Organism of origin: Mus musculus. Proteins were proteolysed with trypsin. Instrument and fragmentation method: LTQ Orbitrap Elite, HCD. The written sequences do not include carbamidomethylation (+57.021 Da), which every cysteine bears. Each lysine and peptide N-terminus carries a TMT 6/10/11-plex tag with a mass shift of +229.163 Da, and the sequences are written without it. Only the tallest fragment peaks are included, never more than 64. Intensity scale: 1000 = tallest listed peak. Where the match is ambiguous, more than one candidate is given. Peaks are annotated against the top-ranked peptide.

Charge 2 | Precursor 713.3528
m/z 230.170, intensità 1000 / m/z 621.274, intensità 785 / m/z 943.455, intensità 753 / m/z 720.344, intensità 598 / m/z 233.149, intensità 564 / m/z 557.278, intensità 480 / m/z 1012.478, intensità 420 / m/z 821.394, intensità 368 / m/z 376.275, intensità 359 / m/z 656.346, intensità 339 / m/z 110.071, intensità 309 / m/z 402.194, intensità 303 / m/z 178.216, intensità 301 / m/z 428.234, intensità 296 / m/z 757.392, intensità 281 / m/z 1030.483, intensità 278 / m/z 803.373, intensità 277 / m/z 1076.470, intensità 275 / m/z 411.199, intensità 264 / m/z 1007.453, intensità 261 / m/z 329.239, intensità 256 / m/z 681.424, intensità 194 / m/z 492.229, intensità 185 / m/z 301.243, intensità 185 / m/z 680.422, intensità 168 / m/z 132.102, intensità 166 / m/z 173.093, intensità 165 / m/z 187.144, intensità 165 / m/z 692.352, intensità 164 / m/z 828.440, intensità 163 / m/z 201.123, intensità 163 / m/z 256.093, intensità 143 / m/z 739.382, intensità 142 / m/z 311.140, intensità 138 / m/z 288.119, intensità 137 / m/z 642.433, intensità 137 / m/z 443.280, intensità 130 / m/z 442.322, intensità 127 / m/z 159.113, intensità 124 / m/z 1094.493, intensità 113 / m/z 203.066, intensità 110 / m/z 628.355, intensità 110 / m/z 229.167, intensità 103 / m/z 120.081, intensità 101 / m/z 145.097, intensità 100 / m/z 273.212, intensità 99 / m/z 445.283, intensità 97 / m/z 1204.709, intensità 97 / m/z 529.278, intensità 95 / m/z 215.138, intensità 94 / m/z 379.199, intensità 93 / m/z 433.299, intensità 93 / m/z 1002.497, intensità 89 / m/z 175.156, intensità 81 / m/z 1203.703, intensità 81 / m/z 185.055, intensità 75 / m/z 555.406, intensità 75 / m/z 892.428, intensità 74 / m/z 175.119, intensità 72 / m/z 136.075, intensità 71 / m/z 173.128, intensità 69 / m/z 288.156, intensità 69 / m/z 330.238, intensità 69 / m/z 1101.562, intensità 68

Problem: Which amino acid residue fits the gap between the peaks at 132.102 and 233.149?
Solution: A residue mass of 101.048, that of threonine (T), matches the observed gap of 101.047.

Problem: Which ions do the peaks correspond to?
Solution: 132.102 [y1], 215.138 [y2-H2O], 230.170 [cleaved tag], 233.149 [y2], 288.119 [int TAD], 288.156 [int SVT], 428.234 [b2-CH4SO], 492.229 [b2], 557.278 [b3-CH4SO], 621.274 [b3], 656.346 [b4-CH4SO], 692.352 [a4], 720.344 [b4], 757.392 [b5-CH4SO], 803.373 [b5-H2O], 821.394 [b5], 892.428 [b6], 943.455 [b7-CH4SO], 1007.453 [b7], 1030.483 [b8-CH4SO], 1076.470 [b8-H2O], 1094.493 [b8]

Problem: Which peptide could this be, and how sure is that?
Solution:
1) M(ox)DEVTADSVTL [0.99]

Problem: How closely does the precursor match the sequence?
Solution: The error is +0.2 ppm relative to the theoretical m/z of 713.3527.